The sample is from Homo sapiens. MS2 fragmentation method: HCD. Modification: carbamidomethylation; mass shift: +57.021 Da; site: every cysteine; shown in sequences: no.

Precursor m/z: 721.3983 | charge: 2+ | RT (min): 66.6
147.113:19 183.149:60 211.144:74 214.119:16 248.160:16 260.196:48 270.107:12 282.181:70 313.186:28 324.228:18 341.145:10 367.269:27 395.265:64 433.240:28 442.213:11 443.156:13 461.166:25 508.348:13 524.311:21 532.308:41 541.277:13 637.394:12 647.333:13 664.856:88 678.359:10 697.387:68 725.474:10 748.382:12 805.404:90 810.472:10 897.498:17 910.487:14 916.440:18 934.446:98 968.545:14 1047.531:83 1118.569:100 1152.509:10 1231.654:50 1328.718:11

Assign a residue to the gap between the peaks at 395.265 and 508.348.
The interval measures 113.083 and matches leucine or isoleucine (L/I), residue mass 113.084.

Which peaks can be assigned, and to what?
147.113 is y1, 248.160 is y2, 433.240 is y4, 532.308 is y5, 647.333 is y6, 748.382 is y7, 805.404 is y8, 934.446 is y9, 1047.531 is y10, 1118.569 is y11, 1231.654 is y12, 664.856 is y13^2, 211.144 is b2, 324.228 is b3, 395.265 is b4, 508.348 is b5, 637.394 is b6, 910.487 is b9, 916.440 is y9-H2O, 183.149 is a2, 367.269 is a4, 282.181 is internal PLA, 524.311 is internal PLALE

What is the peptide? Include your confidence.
{"IPLALEGTDVGQTK": "confident"}